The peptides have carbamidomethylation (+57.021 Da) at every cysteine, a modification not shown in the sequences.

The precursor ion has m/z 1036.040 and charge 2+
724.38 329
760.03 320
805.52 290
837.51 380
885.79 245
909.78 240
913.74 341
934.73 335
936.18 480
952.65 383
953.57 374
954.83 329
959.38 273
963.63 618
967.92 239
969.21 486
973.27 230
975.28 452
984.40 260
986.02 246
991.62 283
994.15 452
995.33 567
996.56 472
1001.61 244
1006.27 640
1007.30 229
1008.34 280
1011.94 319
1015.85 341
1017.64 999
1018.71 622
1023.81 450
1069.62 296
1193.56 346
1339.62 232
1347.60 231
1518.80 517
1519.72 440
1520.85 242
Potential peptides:
#1 YIFEPIDGLADLYLSVSR: 0.90
Elemental formula: C97H147N21O29
Theoretical neutral mass: 2070.0674 Da
Matched intensity: 25%
Bond coverage: 7 of 17
Stretches of unproven order: I2-E4, P5-D7, G8-L9, Y13-R18
Peak identities: 724.38 [y6], 760.03 [y14^2], 837.51 [y7], 952.65 [y8], 954.83 [y17^2], 1023.81 [y9], 1193.56 [y11], 1347.60 [b12], 1518.80 [y14], 1519.72 [y14+i]

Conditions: The protein sample was treated with trypsin for digestion. Fragmentation = CID. Fragments were measured at unit resolution, so match them within 0.5 m/z.